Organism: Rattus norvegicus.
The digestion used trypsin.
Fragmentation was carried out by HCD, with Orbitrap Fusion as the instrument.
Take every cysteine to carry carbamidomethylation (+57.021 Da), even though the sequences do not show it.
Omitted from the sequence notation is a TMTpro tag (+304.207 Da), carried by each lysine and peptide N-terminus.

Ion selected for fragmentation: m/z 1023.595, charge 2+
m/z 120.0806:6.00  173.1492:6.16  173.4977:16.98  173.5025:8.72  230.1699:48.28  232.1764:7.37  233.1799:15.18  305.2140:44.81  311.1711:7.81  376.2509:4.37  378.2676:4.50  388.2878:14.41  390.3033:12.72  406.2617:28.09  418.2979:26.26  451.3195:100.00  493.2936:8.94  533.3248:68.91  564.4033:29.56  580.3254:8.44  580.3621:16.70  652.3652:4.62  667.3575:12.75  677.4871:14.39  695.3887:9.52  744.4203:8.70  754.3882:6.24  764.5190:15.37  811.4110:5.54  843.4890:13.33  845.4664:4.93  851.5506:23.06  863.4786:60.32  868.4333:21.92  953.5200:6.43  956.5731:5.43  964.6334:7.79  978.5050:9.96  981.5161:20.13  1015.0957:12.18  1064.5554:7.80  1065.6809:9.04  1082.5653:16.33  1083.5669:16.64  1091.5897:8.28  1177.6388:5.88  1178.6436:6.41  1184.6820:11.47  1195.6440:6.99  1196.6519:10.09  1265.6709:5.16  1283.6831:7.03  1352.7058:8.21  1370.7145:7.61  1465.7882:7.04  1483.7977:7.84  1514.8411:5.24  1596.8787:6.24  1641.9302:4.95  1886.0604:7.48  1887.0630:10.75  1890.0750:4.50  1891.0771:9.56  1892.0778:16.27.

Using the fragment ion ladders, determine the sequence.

Precursor m/z 1023.595, charge 2+, neutral mass 2045.175 Da.

The y ladder begins at 19.018 (water plus a proton) and is read from the C-terminus:
y1 451.3195: +432.3017 = K(+304.21)
y2 564.4033: +113.0838 = L/I
y3 677.4871: +113.0838 = L/I
y4 764.5190: +87.0319 = S
y5 851.5506: +87.0316 = S
y6 964.6334: +113.0828 = L/I
y7 1065.6809: +101.0475 = T
What is left from the last y ion to MH+: 980.50 = a gap, not read here

In the b series, reading runs from the N-terminus and begins at a proton (1.007):
b1 406.2617: +405.2544 = T with the terminal +304.21
b2 493.2936: +87.0319 = S
b3 580.3254: +87.0318 = S
b4 667.3575: +87.0321 = S
b5 754.3882: +87.0307 = S
b6 811.4110: +57.0228 = G
b7 868.4333: +57.0223 = G
b8 981.5161: +113.0828 = L/I
b9 1082.5653: +101.0492 = T
b10 1195.6440: +113.0787 = L/I

The peptide assignment is TSSSSGGLTISSLLK, for which the calculated mass is 2045.187 Da. The masses do not tell L from I, so that choice is not read from the ladders.

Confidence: 90%
Annotated peaks: cleaved tag (305.2140) | a1 (378.2676) | b1 (406.2617) | y1 (451.3195) | b2 (493.2936) | y2 (564.4033) | b3 (580.3254) | b4 (667.3575) | y3 (677.4871) | b5 (754.3882) | y4 (764.5190) | b6 (811.4110) | y5 (851.5506) | b7 (868.4333) | a8 (953.5200) | y6 (964.6334) | b8 (981.5161) | b9-H2O (1064.5554) | y7 (1065.6809) | b9 (1082.5653) | b9 13C (1083.5669) | b10-H2O (1177.6388) | b10-H2O 13C (1178.6436) | b10 (1195.6440) | b10 13C (1196.6519)